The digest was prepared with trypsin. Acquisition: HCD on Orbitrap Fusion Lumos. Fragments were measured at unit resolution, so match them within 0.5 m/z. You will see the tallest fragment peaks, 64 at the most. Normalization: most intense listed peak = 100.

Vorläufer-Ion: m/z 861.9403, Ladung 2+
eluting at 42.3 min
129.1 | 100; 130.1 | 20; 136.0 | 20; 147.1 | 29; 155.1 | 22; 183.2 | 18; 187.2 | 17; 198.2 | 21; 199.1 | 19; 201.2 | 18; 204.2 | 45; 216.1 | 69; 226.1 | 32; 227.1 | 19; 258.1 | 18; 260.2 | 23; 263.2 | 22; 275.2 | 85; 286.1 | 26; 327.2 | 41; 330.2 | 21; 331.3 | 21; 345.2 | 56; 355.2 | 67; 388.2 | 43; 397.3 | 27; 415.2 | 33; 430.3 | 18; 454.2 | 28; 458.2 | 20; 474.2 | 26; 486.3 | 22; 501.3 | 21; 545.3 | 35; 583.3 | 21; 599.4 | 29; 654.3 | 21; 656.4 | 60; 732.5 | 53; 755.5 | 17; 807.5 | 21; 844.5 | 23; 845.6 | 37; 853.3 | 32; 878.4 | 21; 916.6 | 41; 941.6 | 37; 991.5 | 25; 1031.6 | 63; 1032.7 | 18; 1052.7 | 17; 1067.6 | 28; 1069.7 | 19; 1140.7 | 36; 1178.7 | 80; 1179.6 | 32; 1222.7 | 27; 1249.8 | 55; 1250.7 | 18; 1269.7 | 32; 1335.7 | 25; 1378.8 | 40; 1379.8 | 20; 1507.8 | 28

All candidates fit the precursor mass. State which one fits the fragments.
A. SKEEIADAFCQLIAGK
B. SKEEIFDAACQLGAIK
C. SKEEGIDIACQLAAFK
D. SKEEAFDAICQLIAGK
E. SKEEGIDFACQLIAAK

The answer is SKEEAFDAICQLIAGK, option D.

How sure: 99%
Peak labels:
  129.1 y1-H2O+
  147.1 y1+
  187.2 y2-NH3+
  198.2 b2-H2O+
  204.2 y2+
  216.1 b2+
  258.1 y3-NH3+
  275.2 y3+
  327.2 b3-H2O+
  345.2 b3+
  388.2 y4+
  474.2 b4+
  501.3 y5+
  545.3 b5+
  732.5 y7+
  807.5 b7+
  845.6 y8+
  853.3 p-H2O++
  878.4 b8+
  916.6 y9+
  991.5 b9+
  1031.6 y10+
  1032.7 y10+ iso1
  1178.7 y11+
  1179.6 y11+ iso1
  1222.7 b11+
  1249.8 y12+
  1250.7 y12+ iso1
  1335.7 b12+
  1378.8 y13+
  1379.8 y13+ iso1
  1507.8 y14+